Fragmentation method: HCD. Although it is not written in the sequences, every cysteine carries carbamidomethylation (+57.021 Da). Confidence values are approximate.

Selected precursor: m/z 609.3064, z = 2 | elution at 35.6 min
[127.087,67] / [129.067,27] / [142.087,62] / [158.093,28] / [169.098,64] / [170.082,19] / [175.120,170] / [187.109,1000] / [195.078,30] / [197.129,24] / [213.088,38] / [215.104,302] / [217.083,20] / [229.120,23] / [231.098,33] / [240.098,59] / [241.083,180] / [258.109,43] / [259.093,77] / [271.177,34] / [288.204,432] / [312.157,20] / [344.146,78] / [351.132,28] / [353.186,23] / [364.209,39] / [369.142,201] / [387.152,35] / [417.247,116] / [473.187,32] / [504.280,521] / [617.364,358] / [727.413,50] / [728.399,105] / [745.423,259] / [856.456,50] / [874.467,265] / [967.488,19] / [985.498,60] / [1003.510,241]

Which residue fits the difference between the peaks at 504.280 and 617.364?
gap=113.084; residue=leucine or isoleucine (L/I); residue mass=113.084

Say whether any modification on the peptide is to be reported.
Yes. To be listed: deamidation on N1.

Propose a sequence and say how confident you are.
N(+0.98)VEEQLSEIR [very high, 99%]

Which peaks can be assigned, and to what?
a2+: 187.109
y4+: 504.280
y2+: 288.204
y5+: 617.364
b2+: 215.104
y7+: 874.467
y6+: 745.423
y8+: 1003.510
internal EEQ-H2O: 369.142
internal EE-H2O: 241.083
y1+: 175.120
y3+: 417.247
y6-NH3+: 728.399
b3+: 344.146
internal EE: 259.093
y8-H2O+: 985.498
internal EQ-H2O: 240.098
y6-H2O+: 727.413
y7-H2O+: 856.456
internal EQ: 258.109
y6-H2O++: 364.209
internal EEQ: 387.152
y2-NH3+: 271.177
internal EE-CO: 231.098
b4+: 473.187
y1-NH3+: 158.093
internal VE: 229.120
internal SE: 217.083

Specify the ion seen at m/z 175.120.
The peak at m/z 175.120 is the ion y1+, which here means the last residue (R), charge 1+.

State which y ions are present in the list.
y1, y2, y3, y4, y5, y6, y7 and y8.

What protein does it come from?
Keratin, type I cuticular Ha8 (KRT38, O76015), residues 368 to 377.